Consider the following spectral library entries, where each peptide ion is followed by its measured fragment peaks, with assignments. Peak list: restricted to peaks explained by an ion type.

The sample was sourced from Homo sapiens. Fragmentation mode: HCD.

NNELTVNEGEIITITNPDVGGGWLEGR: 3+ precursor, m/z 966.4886
m/z:159.09 | abundance:14 | ion:Imm-W; m/z:187.14 | abundance:9 | ion:int. LT-CO; m/z:197.13 | abundance:7 | ion:int. LT-H2O; m/z:212.07 | abundance:10 | ion:b2-NH3; m/z:213.09 | abundance:12 | ion:int. PD
m/z:215.14 | abundance:12 | ion:int. LT; m/z:229.09 | abundance:27 | ion:b2; m/z:232.14 | abundance:15 | ion:y2; m/z:244.09 | abundance:15 | ion:int. NE; m/z:341.11 | abundance:8 | ion:b3-NH3
m/z:358.14 | abundance:39 | ion:b3; m/z:361.18 | abundance:8 | ion:y3; m/z:430.16 | abundance:8 | ion:int. NEGE; m/z:454.19 | abundance:6 | ion:b4-NH3; m/z:471.22 | abundance:15 | ion:b4
m/z:474.27 | abundance:7 | ion:y4; m/z:554.26 | abundance:9 | ion:b5-H2O; m/z:571.79 | abundance:22 | ion:y11²⁺; m/z:653.33 | abundance:11 | ion:b6-H2O; m/z:774.39 | abundance:13 | ion:y7
m/z:831.41 | abundance:51 | ion:y8; m/z:930.48 | abundance:27 | ion:y9; m/z:931.48 | abundance:29 | ion:y9 M+1; m/z:1045.51 | abundance:10 | ion:y10; m/z:1083.47 | abundance:9 | ion:b10-NH3
m/z:1100.49 | abundance:14 | ion:b10; m/z:1142.56 | abundance:100 | ion:y11; m/z:1196.56 | abundance:8 | ion:b11-NH3; m/z:1213.57 | abundance:11 | ion:b11; m/z:1256.61 | abundance:23 | ion:y12
m/z:1357.65 | abundance:28 | ion:y13; m/z:1571.79 | abundance:8 | ion:y15
Conf.: very high